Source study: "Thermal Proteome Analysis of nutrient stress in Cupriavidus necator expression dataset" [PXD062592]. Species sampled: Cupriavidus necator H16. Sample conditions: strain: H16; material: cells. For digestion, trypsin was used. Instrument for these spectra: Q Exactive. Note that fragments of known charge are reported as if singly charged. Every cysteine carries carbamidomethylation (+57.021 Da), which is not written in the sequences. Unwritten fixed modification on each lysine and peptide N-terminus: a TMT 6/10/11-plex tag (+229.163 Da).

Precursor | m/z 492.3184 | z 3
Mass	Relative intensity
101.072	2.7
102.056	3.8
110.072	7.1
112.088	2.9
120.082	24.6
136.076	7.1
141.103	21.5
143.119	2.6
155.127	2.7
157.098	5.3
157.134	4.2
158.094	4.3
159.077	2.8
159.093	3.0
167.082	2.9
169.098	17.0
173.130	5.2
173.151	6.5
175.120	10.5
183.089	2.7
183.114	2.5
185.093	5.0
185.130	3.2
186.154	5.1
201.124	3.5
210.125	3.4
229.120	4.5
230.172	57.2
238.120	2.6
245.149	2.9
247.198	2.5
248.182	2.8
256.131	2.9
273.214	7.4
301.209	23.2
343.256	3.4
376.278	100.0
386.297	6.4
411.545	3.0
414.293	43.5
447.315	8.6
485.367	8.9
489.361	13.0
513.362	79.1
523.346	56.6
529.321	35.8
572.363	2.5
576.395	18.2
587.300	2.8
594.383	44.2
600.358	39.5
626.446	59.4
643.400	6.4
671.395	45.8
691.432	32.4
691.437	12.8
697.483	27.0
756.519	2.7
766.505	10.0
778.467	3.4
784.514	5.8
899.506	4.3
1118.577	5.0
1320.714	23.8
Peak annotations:
| m/z | ion |
|---|---|
| 120.082 | imm(F) |
| 141.103 | internal-PA-CO |
| 157.098 | internal-SP-CO |
| 157.134 | internal-LA-CO |
| 159.077 | internal-AS |
| 167.082 | internal-SP-H2O |
| 169.098 | internal-PA |
| 185.093 | internal-SP |
| 185.130 | internal-LA |
| 230.172 | intact tag |
| 238.120 | internal-ASP-H2O |
| 256.131 | internal-ASP |
| 273.214 | a1 |
| 301.209 | b1 |
| 376.278 | y1 |
| 386.297 | a2 |
| 414.293 | b2 |
| 485.367 | a3 |
| 513.362 | b3 |
| 523.346 | y2 |
| 594.383 | y3 |
| 626.446 | b4 |
| 691.432 | y4 |
| 697.483 | b5 |
| 756.519 | a6 |
| 766.505 | b6-H2O |
| 778.467 | y5 |
| 784.514 | b6 |
Ranked matches:
* ALVLASPAFK: 0.99
PTMs: only the fixed ones
Elemental formula: C65[13C]8H121N13[15N]2O16
Share of listed intensity explained: 68%
Protein's organism: Cupriavidus necator
Neutral mass: 1473.933 Da